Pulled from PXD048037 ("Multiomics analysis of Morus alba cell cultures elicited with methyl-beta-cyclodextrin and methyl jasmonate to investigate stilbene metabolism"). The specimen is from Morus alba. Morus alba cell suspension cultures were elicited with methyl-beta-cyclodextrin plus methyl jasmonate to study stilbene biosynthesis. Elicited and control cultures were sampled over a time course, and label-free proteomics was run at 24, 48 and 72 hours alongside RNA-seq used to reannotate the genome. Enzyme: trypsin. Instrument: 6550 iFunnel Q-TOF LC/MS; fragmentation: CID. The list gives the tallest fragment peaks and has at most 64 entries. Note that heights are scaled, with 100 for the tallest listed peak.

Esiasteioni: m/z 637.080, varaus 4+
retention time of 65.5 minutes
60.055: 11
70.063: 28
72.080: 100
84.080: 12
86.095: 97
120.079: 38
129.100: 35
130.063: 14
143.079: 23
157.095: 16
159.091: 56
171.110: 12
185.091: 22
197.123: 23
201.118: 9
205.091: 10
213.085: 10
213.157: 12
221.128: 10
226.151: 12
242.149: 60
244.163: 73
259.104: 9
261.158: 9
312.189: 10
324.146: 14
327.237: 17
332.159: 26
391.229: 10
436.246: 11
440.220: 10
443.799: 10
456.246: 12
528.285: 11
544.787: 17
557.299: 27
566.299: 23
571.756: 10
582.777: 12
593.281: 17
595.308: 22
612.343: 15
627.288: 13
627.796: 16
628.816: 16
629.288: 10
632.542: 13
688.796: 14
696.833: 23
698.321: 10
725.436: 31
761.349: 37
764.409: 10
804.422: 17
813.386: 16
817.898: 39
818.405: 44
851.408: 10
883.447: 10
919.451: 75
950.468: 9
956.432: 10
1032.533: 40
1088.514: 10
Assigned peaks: 70.063 = imm. P, 72.080 = imm. V, 84.080 = imm. K-NH3, 86.095 = imm. L/I, 120.079 = b2-H2O(2+), 129.100 = y1-H2O, 159.091 = imm. W, 242.149 = AVA internal, 557.299 = y5, 582.777 = y10(2+), 595.308 = b6-NH3, 612.343 = b6, 696.833 = y12(2+), 725.436 = b7, 761.349 = y13(2+), 817.898 = y14(2+), 818.405 = y14(2+) iso1
Proposed peptide: KQAVANLWIEVEAHHFDPNAQK
Certainty: 0.90
Mods: none; Elemental formula: C115H173N33O33; Bonds covered: 7 of 21